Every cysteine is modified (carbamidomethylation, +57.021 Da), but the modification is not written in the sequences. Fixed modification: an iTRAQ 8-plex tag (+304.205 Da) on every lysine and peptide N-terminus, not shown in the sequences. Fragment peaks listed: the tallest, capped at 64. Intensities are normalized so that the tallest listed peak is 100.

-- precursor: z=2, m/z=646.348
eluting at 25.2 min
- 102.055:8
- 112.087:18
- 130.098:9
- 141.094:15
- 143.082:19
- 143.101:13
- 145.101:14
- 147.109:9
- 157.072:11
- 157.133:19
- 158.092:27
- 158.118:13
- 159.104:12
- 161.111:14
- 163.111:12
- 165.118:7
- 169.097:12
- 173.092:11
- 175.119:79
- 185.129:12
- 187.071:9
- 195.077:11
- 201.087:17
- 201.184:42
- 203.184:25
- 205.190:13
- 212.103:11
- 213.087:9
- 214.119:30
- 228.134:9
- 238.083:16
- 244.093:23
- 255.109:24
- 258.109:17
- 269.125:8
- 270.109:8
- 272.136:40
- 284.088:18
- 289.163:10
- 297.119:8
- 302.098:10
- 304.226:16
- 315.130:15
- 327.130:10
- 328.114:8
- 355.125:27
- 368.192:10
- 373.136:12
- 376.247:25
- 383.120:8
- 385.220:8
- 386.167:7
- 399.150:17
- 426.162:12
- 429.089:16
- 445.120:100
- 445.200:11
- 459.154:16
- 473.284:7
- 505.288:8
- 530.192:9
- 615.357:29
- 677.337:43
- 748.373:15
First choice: AEGDAAALNR, 99%
Theoretical neutral mass: 1290.6835 Da; Explained intensity: 39%; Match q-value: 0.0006; Source protein: Tropomyosin alpha-4 chain (Tpm4, P09495); Position in protein: 45-54; Neutral mass: 1290.681 Da; Stretches of unproven order: G3-D4, A7-L8
Fragment annotation: y1+ (175.119), y2+ (289.163), y4+ (473.284), y6+ (615.357), b1+ (376.247), b2+ (505.288), b4+ (677.337), b5+ (748.373), y1-NH3+ (158.092), y2-NH3+ (272.136), y3-NH3+ (385.220), int(AAA) (214.119), int(GDA) (244.093), int(DAA) (258.109), int(EGD-H2O) (284.088), int(EGD) (302.098), int(GDAA) (315.130), int(EGDA) (373.136), immonium E (102.055), immonium R-NH3 (112.087)

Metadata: Material from Rattus rattus was analysed. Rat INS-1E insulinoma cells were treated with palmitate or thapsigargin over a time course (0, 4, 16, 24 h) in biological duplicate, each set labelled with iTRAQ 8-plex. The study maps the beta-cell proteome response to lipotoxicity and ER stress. Experimental condition: material: INS-1E insulinoma cells; strain: INS-1E. Proteolytic enzyme: trypsin. Spectra from LTQ Orbitrap Velos, fragmentation method HCD.